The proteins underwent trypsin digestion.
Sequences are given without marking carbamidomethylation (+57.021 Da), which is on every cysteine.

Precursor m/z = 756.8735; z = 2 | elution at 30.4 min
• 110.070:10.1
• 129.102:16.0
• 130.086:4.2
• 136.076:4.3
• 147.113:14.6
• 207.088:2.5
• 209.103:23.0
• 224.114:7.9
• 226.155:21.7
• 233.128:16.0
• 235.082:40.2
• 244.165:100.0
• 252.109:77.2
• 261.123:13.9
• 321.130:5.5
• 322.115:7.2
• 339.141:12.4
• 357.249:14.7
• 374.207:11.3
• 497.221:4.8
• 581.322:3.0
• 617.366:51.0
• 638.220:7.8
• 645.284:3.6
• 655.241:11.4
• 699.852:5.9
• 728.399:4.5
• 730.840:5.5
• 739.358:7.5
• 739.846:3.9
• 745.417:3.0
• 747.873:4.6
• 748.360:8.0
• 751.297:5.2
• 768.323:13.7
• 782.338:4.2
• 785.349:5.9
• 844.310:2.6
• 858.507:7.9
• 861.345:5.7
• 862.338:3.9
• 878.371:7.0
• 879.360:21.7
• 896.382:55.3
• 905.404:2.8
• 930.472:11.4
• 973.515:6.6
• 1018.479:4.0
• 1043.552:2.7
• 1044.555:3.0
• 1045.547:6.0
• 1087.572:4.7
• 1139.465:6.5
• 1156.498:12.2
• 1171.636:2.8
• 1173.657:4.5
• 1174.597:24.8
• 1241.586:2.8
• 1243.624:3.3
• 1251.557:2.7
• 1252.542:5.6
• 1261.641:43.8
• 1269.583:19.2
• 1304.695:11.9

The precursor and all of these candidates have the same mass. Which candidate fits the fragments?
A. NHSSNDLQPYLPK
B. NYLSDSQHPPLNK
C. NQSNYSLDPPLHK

Best fit: A
Count of matched b and y ions: 18 for A, 2 for B and 2 for C.

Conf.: 99%
What each peak is:
110.070	immonium H
129.102	y1-H2O
130.086	y1-NH3
136.076	immonium Y
147.113	y1
224.114	a2
226.155	y2-H2O
233.128	internal PY-CO
235.082	b2-NH3
244.165	y2
252.109	b2
261.123	internal PY
321.130	b3-H2O
322.115	b3-NH3
339.141	b3
357.249	y3
374.207	internal PYL
497.221	b9^2
617.366	y5
638.220	b6-NH3
655.241	b6
699.852	y12^2
728.399	y6-NH3
745.417	y6
747.873	p-H2O^2
748.360	p-NH3^2
751.297	b7-NH3
768.323	b7
858.507	y7
878.371	b8-H2O
879.360	b8-NH3
896.382	b8
1087.572	y9
1139.465	b10-NH3
1156.498	b10
1174.597	y10
1241.586	a11
1243.624	y11-H2O
1252.542	b11-NH3
1261.641	y11
1269.583	b11